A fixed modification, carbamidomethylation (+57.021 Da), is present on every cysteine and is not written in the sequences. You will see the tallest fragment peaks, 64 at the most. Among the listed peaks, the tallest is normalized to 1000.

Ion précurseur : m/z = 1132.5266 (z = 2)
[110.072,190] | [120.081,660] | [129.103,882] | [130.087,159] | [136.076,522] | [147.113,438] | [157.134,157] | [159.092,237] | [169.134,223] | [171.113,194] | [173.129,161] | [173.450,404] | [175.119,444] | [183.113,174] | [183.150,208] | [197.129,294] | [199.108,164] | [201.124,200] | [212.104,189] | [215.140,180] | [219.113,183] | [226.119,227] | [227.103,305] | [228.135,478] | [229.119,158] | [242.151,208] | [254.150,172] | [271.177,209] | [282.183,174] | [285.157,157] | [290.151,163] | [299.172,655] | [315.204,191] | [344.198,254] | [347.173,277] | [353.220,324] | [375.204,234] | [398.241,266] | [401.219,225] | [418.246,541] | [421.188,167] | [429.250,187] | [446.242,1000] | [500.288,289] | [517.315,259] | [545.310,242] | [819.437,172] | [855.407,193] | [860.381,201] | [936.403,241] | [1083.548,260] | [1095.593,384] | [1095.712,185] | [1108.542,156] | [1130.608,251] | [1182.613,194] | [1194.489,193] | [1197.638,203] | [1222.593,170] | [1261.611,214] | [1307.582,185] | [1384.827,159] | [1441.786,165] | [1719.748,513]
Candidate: GVAAFVPEWLEENCIQCNK
Match probability: 99%
Mods: only the fixed ones | Molecular formula: C99H150N26O31S2 | Theoretical neutral mass: 2263.0402 Da | Mass error: -0.7 ppm | Precursor neutral mass: 2263.039 Da | Residues whose order the peaks leave open: G1-A3, P7-W9, N13-Q16, C17-N18
Peak identities: y1 at 147.113; y3 at 421.188; y7 at 936.403; y9 at 1194.489; y10 at 1307.582; y13 at 1719.748; y13 2+ at 860.381; b3 at 228.135; b4 at 299.172; b5 at 446.242; b6 at 545.310; y1-NH3 at 130.087; a2 at 129.103; a4 at 271.177; a5 at 418.246; a6 at 517.315; internal VAA at 242.151; internal AAF at 290.151; internal FVP at 344.198; imm F at 120.081; imm W at 159.092

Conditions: Sample conditions: organism: mouse cecal microbiota; treatment: 100% U-13C glucose labelling; medium: deoxygenated M9 medium with 0.3 g/L sodium thioglycolate; setting: anaerobic incubation. Proteins were proteolysed with trypsin. For these measurements the instrument was Orbitrap Fusion Lumos and fragmentation was done by HCD.